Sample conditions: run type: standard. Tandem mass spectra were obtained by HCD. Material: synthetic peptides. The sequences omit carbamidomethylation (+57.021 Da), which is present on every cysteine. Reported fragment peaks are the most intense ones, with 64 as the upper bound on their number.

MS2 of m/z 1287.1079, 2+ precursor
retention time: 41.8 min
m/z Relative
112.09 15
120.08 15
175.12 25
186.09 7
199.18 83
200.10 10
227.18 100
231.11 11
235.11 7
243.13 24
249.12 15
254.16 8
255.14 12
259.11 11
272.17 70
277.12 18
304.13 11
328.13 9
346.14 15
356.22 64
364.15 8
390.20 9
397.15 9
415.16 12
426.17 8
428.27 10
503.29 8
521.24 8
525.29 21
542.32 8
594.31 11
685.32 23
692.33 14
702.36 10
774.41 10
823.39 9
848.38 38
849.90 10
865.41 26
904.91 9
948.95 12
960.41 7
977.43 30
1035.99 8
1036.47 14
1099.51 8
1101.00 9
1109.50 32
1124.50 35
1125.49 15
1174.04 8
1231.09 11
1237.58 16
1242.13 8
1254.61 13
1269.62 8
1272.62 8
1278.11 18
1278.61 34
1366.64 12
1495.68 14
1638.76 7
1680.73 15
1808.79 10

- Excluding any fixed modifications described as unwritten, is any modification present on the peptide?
  No, none to report.

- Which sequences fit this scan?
  LLEFSSAQGQEELFEYCNRPR - 0.99

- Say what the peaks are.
  imm(R-17) 112.09; imm(F) 120.08; y1 175.12; internal-QG 186.09; a2 199.18; internal-AQ 200.10; b2 227.18; internal-FS 235.11; internal-LE 243.13; internal-EF-28 249.12; y2-17 255.14; internal-EF-18 259.11; y2 272.17; internal-EF 277.12; internal-EFS-18 346.14; b3 356.22; internal-EFS 364.15; internal-LEF 390.20; y3 428.27; b4 503.29; y4-17 525.29; y4 542.32; y5-17 685.32; y10(2+) 692.33; y5 702.36; y6-17 848.38; y6 865.41; y14-17(2+) 904.91; y15(2+) 948.95; y7-17 977.43; y18-17(2+) 1101.00; y18(2+) 1109.50; y8-17 1124.50; y19(2+) 1174.04; y9-17 1237.58; y9 1254.61; precursor-18(2+) 1278.11; precursor-17(2+) 1278.61; y10-17 1366.64; y11-17 1495.68; y13-17 1680.73; y14-17 1808.79

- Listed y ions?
  y1, y2, y3, y4, y5, y6, y9, y10, y15, y18 and y19.

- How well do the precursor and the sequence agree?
  Against the calculated m/z of 1287.1081, the error is -0.2 ppm.